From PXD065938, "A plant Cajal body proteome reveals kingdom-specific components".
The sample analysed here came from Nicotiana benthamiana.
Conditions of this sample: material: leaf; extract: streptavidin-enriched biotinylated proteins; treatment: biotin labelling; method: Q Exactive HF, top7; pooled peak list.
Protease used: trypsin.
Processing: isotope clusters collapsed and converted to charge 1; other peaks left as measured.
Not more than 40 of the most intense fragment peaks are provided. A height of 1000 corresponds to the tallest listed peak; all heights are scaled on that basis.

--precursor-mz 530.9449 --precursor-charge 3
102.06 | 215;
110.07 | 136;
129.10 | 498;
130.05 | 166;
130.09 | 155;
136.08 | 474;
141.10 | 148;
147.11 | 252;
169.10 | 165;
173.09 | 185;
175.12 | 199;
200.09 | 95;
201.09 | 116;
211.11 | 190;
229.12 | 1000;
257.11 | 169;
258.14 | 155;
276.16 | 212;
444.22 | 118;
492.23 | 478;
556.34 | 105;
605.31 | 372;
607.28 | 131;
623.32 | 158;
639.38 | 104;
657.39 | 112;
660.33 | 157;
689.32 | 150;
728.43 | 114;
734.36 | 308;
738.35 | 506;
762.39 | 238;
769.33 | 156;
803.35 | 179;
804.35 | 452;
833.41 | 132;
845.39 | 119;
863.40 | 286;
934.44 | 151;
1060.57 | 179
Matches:
  KKLDATAEELSEEK | 0.99
Modifications: none
Calculated monoisotopic mass: 1589.8148 Da
Precursor mass error: -1.2 ppm
Share of listed intensity explained: 39%
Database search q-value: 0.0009
Matched peaks:
102.06 | 215 (Imm-E);
110.07 | 136 (unknown);
129.10 | 498 (b2++);
130.05 | 166 (unknown);
130.09 | 155 (y1-NH3);
136.08 | 474 (unknown);
141.10 | 148 (unknown);
147.11 | 252 (y1);
169.10 | 165 (unknown);
173.09 | 185 (unknown);
175.12 | 199 (unknown);
200.09 | 95 (unknown);
201.09 | 116 (unknown);
211.11 | 190 (unknown);
229.12 | 1000 (unknown);
257.11 | 169 (unknown);
258.14 | 155 (y2-H2O);
276.16 | 212 (y2);
444.22 | 118 (unknown);
492.23 | 478 (y4);
556.34 | 105 (b5);
605.31 | 372 (y5);
607.28 | 131 (unknown);
623.32 | 158 (unknown);
639.38 | 104 (b6-H2O);
657.39 | 112 (b6);
660.33 | 157 (unknown);
689.32 | 150 (unknown);
728.43 | 114 (b7);
734.36 | 308 (y6);
738.35 | 506 (unknown);
762.39 | 238 (unknown);
769.33 | 156 (unknown);
803.35 | 179 (unknown);
804.35 | 452 (unknown);
833.41 | 132 (unknown);
845.39 | 119 (y7-H2O);
863.40 | 286 (y7);
934.44 | 151 (y8);
1060.57 | 179 (unknown)